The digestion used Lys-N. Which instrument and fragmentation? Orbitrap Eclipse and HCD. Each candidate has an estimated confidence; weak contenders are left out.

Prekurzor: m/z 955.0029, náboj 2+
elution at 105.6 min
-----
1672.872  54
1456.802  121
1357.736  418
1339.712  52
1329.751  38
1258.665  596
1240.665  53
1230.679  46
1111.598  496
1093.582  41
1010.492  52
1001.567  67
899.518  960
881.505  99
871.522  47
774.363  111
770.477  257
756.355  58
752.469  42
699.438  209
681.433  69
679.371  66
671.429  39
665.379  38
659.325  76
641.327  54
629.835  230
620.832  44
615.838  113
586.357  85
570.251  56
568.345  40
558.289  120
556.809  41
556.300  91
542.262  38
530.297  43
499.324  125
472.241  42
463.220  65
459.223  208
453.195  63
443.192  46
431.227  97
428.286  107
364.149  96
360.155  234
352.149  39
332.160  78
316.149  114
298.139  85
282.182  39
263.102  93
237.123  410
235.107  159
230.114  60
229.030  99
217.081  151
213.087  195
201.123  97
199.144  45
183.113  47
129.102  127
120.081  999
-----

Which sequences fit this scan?
KSLVASLAEPDFVVTDFA
ID confidence: almost certain, 99%

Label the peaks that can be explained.
120.081 [imm. F]; 899.518 [b9]; 1258.665 [b12]; 1111.598 [b11]; 1357.736 [b13]; 237.123 [y2]; 770.477 [b8]; 360.155 [internal PDF]; 629.835 [b12++]; 699.438 [b7]; 459.223 [internal PDFV]; 213.087 [internal PD]; 235.107 [internal DF-CO]; 217.081 [internal TD]; 499.324 [b5]; 1456.802 [b14]; 558.289 [internal PDFVV]; 316.149 [internal VTD]; 428.286 [b4]; 881.505 [b9-H2O]; 201.123 [internal SL]; 364.149 [internal TDF]; 263.102 [internal DF]; 556.300 [b11++]; 298.139 [internal AEP]; 586.357 [b6]; 681.433 [b7-H2O]; 679.371 [b13++]; 463.220 [internal VTDF]; 453.195 [y4]; 1672.872 [b16]; 1240.665 [b12-H2O]; 1010.492 [y9]; 1339.712 [b13-H2O]; 183.113 [internal SL-H2O]; 871.522 [a9]; 1230.679 [a12]; 199.144 [internal VV]; 620.832 [b12-H2O++]; 752.469 [b8-H2O]; 1093.582 [b11-H2O]; 568.345 [b6-H2O]; 352.149 [y3]

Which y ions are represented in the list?
y2, y3, y4 and y9.